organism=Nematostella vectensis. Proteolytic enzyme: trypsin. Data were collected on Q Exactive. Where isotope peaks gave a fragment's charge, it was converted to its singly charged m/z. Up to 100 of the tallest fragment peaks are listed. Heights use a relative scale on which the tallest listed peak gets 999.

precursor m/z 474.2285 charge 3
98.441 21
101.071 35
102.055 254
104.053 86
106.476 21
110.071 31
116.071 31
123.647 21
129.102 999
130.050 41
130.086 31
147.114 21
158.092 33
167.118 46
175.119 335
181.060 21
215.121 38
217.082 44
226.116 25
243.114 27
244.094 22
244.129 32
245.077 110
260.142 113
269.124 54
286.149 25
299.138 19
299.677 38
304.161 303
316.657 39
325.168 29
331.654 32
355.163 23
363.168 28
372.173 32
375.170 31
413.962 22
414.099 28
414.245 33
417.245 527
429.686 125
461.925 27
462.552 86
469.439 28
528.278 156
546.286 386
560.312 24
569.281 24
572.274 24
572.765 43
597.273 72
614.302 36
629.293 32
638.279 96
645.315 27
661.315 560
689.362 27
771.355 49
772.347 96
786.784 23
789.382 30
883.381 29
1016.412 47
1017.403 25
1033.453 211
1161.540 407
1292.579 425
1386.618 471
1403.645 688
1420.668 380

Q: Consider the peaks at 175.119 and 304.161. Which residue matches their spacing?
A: Gap: 129.042 | Match: glutamate (E) | Residue mass: 129.043

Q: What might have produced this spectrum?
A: KMKDEQDEIER
Est. probability: 99%

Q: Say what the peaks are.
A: y1 = 175.12, y2 = 304.16, y3 = 417.25, y4 = 546.29, y5 = 661.32, y6 = 789.38, y9 = 1161.54, y10 = 1292.58, b2 = 260.14, b5²⁺ = 316.66, y1-NH3 = 158.09, y2-H2O = 286.15, y4-H2O = 528.28, y6-NH3 = 772.35, y8-NH3 = 1016.41, y9-H2O²⁺ = 572.27, y9-NH3²⁺ = 572.77, y10-NH3²⁺ = 638.28, b2-NH3 = 243.11, b5-H2O = 614.30, b6-NH3²⁺ = 372.17, b7-NH3²⁺ = 429.69, precursor = 1420.67, int(DE-CO) = 217.08, int(QD) = 244.09, int(KD) = 244.13, int(DE) = 245.08, int(MKD) = 375.17, imm(Q) = 101.07, imm(E) = 102.06, imm(M) = 104.05

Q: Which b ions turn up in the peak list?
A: b2 and b5.

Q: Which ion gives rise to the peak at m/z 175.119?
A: The signal at m/z 175.119 is annotated y1: the last residue (R), charge 1+.